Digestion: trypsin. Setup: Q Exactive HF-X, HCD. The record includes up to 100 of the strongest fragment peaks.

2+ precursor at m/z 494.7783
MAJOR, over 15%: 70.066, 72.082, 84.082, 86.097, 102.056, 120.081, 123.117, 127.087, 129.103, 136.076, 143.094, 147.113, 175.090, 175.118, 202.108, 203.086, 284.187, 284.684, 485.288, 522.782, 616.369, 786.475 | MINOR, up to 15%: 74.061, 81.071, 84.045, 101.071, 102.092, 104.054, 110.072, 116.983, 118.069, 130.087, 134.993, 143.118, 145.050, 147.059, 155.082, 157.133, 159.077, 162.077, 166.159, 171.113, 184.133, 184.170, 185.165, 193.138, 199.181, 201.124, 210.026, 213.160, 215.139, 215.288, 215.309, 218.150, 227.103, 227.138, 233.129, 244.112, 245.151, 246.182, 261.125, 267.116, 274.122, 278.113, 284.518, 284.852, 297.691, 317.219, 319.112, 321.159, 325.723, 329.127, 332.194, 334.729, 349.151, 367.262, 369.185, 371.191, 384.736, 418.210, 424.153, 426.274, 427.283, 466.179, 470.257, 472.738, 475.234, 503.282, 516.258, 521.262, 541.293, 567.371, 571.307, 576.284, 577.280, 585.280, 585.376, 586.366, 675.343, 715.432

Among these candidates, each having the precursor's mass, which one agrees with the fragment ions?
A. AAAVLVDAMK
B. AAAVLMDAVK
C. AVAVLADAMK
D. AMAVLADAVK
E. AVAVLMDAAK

D, peptide AMAVLADAVK.

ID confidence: 0.99
Ions assigned: 86.097 (Imm-L/I), 129.103 (y1-H2O), 175.090 (a2), 72.082 (Imm-V), 203.086 (b2), 84.082 (Imm-K-NH3), 147.113 (y1), 616.369 (y6), 786.475 (y8), 130.087 (y1-NH3), 274.122 (b3), 715.432 (y7), 104.054 (Imm-M), 384.736 (y8-H2O^2+), 503.282 (y5), 317.219 (y3), 246.182 (y2), 371.191 (internal LADA)